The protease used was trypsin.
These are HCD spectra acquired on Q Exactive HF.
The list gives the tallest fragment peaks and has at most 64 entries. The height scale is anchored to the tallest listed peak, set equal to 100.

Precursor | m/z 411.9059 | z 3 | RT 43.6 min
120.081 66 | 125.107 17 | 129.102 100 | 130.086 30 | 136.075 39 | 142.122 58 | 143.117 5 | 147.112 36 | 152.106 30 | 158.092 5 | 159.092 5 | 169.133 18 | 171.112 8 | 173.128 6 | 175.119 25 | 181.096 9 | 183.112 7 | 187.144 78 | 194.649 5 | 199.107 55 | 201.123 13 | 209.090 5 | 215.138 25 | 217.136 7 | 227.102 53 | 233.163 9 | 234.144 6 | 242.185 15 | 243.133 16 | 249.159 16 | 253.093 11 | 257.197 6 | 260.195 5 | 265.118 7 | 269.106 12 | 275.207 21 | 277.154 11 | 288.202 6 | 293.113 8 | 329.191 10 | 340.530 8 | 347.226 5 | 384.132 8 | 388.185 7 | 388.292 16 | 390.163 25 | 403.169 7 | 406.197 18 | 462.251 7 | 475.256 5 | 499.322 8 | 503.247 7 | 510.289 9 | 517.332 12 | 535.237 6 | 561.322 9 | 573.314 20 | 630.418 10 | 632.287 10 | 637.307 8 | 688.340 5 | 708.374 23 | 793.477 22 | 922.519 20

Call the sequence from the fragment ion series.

From precursor m/z 411.9059 and charge 3+, the neutral mass comes to 1232.696 Da.

From the C-terminus, the y series, with water plus one proton (19.018) as its origin:
y1 147.112: +128.094 = K
y2 275.207: +128.095 = K
y3 388.292: +113.085 = L/I
y4 517.332: +129.040 = E
y5 630.418: +113.086 = L/I
y6 793.477: +163.059 = Y
y7 922.519: +129.042 = E
From: last y ion; to: whole peptide (MH+); difference: 311.18 = residues left unassigned

These steps get as far as {311.18}EYLELKK, leaving the gaps open. L is written for L/I.

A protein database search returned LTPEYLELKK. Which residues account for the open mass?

311.18 = LTP (calculated 311.185)
The whole peptide comes to 1232.702 Da, against 1232.696 measured.

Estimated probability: 99%
Peak annotations: {"y1+": 147.112, "y2+": 275.207, "y3+": 388.292, "y3++": 194.649, "y4+": 517.332, "y5+": 630.418, "y6+": 793.477, "y7+": 922.519, "y8++": 510.289, "y8+++": 340.530, "b2+": 215.138, "y1-H2O+": 129.102, "y1-NH3+": 130.086, "y2-H2O+": 257.197, "y4-H2O+": 499.322, "a2+": 187.144, "internal EYL-H2O": 388.185, "internal PEY": 390.163, "internal EYL": 406.197, "internal PEYL": 503.247, "internal EYLE": 535.237, "internal PEYLE": 632.287, "Imm-Y": 136.075}